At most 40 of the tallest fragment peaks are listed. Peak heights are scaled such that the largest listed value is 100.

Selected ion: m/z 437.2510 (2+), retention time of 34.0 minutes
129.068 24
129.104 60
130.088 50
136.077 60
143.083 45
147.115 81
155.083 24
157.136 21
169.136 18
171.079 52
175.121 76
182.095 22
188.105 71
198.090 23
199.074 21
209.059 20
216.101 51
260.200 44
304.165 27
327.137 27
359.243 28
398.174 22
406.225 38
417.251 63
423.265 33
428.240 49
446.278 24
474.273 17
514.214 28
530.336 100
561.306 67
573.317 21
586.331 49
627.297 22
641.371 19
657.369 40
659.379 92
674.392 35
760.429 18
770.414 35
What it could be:
1) QAISDLAR | 99%
Modified residues: none
Precursor error: +18.1 ppm
Explained intensity: 21%
Backbone bonds with an ion: 5 of 7
Order taken from the database: Q1-A2, L6-A7
Interpreted peaks: 175.121 y1+; 561.306 y5+; 428.240 precursor-H2O++; 657.369 y6-NH3+; 674.392 y6+; 359.243 y3+; 182.095 b2-H2O+; 474.273 y4+
Likely co-fragmented peptide: NTELLER, 2+, precursor 437.74. Ions: 216.101 b2+; 304.165 y2+; 417.251 y3+; 530.336 y4+; 659.379 y5+; 760.429 y6+

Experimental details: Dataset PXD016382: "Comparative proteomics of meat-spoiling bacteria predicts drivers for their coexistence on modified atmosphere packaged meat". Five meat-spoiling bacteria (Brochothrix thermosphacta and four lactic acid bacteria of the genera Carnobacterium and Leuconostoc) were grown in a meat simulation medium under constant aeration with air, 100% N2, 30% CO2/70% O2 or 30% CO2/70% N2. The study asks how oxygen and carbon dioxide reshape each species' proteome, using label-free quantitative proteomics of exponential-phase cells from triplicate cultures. Protease for the digest: trypsin. Instrument: Q Exactive HF-X; fragmentation: HCD.